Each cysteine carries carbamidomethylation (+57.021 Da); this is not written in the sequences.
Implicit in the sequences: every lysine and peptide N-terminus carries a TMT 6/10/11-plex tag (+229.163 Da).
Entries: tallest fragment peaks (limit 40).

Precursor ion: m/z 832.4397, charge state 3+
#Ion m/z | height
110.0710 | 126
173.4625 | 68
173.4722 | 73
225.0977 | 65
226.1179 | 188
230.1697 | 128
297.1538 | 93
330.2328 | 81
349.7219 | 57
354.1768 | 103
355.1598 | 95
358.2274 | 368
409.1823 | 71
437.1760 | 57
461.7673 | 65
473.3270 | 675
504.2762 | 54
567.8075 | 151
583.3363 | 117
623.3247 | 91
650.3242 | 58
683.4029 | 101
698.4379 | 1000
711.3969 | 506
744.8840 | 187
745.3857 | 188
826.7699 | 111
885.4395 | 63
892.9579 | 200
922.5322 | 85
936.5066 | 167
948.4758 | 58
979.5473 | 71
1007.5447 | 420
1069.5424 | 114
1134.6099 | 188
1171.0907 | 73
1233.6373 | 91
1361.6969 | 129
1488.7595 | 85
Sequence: QPQQPQAPEQPDSHPQPK
Match confidence: confident
Next best: -
Mods: only the fixed ones
Calculated monoisotopic mass: 2494.2970 Da
Error: +0.1 ppm
Explained intensity: 92%
Backbone bonds with an ion: 10 of 17
Observed mass: 2494.297 Da
Assigned peaks: 110.0710: imm H, 225.0977: internal SH, 226.1179: internal PQ, 230.1697: tag ion, 297.1538: internal PQA, 330.2328: a(1)+, 349.7219: y(4)++, 354.1768: internal PQQ, 355.1598: internal PEQ, 358.2274: b(1)+, 437.1760: internal PDSH, 461.7673: y(6)++, 473.3270: y(2)+, 567.8075: y(8)++, 583.3363: b(3)+, 623.3247: y(9)-NH3++, 650.3242: internal PQQPQA, 683.4029: a(4)+, 698.4379: y(4)+, 711.3969: b(4)+, 744.8840: y(11)++, 745.3857: y(11)++ M+1, 892.9579: y(14)++, 922.5322: y(6)+, 936.5066: b(6)+, 948.4758: y(15)-NH3++, 979.5473: a(7)+, 1007.5447: b(7)+, 1069.5424: y(17)++, 1134.6099: y(8)+, 1233.6373: b(9)+, 1361.6969: b(10)+, 1488.7595: y(11)+

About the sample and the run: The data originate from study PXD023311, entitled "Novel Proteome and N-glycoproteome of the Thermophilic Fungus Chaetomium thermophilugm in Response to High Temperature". Sample species: Thermochaetoides thermophila. Experimental condition: strain: CGMCC 3.17990; material: mycelium; medium: CCM medium; time: 3 days growth; temperature: 30, 50 and 55 °C mixed in one TMT set; fraction: 8. Cleaved with trypsin. Which instrument and fragmentation? Q Exactive Plus and HCD.